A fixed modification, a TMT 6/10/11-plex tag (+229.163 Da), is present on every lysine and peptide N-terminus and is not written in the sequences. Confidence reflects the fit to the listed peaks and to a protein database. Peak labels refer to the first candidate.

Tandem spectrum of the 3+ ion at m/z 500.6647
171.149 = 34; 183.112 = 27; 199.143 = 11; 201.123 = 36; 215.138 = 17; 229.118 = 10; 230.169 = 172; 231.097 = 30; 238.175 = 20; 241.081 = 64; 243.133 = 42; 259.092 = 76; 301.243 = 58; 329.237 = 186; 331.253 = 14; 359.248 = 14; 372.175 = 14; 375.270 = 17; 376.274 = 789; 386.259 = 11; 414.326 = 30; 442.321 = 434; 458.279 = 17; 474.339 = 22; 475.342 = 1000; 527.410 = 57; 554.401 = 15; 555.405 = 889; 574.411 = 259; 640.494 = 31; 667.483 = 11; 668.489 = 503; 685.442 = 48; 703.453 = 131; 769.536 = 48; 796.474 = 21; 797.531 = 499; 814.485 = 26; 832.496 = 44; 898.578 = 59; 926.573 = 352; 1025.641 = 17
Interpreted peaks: y1 376.274 | y2 475.342 | y2(2+) 238.175 | y3 574.411 | y4 703.453 | y5 832.496 | b1 329.237 | b2 442.321 | b3 555.405 | b4 668.489 | b5 797.531 | b6 926.573 | b7 1025.641 | y1-NH3 359.248 | y4-H2O 685.442 | y5-H2O 814.485 | a1 301.243 | a2 414.326 | a3 527.410 | a4 640.494 | a5 769.536 | a6 898.578 | internal VV-CO 171.149 | internal VV 199.143 | internal EV-CO 201.123 | internal LE-CO 215.138 | internal EV 229.118 | internal EE-CO 231.097 | internal EE-H2O 241.081 | internal LE 243.133 | internal EE 259.092 | internal LEE 372.175 | cleaved tag 230.169
Peptide candidates:
1. VLLLEEVVK (99%)
Mods: only the fixed ones; Chemical formula: C65[13C]8H128N12[15N]2O18; Monoisotopic mass: 1498.9740 Da; Precursor mass error: -1.2 ppm; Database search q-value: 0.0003; Protein match: (S)-3-amino-2-methylpropionate transaminase (Gabat, Q8MYV0); Organism: Drosophila melanogaster

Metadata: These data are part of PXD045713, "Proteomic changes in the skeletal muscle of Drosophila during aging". The sample was taken from Drosophila melanogaster. The sample: run type: fraction series; strain: w1118; material: thorax (skeletal muscle), male; mixed conditions: age 1 week and 8 weeks; fraction: 4. Enzymatic digestion was performed using trypsin. Note that the data were acquired on Orbitrap Fusion with HCD fragmentation.